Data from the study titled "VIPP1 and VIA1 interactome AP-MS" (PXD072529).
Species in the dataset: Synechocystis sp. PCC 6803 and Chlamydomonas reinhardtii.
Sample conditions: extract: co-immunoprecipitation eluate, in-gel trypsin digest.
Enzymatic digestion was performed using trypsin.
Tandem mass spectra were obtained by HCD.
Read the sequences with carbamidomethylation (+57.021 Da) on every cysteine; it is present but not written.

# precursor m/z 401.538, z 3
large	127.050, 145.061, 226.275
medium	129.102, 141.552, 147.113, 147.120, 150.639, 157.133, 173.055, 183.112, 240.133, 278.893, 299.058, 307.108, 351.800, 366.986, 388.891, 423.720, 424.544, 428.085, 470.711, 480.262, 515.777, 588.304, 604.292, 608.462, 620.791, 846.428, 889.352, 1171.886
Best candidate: GDALNKDDVQK
ID confidence: 0.99
Modified residues: none
Elemental formula: C49H83N15O20
Monoisotopic mass: 1201.5939 Da
Backbone bonds with an ion: 5 of 10
Protein: NAD(P)-binding domain-containing protein (CHLRE_06g300700v5, A0A2K3DR14)
Protein positions: 98-108
Taxon: Chlamydomonas reinhardtii
Residues the ladder does not order: G1-D2, N5-K6, D7-Q10
Labelled peaks: y_1-H2O (129.102), a_2 (145.061), y_1 (147.113), b_2 (173.055), y_7++ (423.720), y_8++ (480.262), y_9++ (515.777), y_5 (604.292), y_7 (846.428)